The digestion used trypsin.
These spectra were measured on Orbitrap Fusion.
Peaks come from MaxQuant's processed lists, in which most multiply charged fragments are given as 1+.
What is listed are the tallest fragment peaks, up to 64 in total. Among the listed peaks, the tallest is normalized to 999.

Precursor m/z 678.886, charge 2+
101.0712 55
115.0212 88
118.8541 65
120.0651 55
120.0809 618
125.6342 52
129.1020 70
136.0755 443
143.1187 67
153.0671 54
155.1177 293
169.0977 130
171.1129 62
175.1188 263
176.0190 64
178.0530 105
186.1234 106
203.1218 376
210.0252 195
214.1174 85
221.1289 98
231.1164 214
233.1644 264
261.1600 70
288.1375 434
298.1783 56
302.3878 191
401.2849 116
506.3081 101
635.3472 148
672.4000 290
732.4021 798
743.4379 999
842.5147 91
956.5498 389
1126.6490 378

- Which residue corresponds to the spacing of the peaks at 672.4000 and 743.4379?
  For a gap of 71.0379, the match is alanine (A), with residue mass 71.0371.

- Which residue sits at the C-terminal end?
  Arginine, i.e. R.

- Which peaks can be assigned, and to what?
  175.12 (y1), 401.28 (y3), 672.40 (y6), 743.44 (y7), 842.51 (y8), 956.55 (y9), 1126.65 (y11), 231.12 (b2), 288.14 (b3), 203.12 (a2), 143.12 (int(GL-CO)), 171.11 (int(GL)), 186.12 (int(NV-CO)), 214.12 (int(NV))

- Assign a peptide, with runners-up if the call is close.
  {"VMGLNVAGVDILR": 0.99}

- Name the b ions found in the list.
  b2 and b3.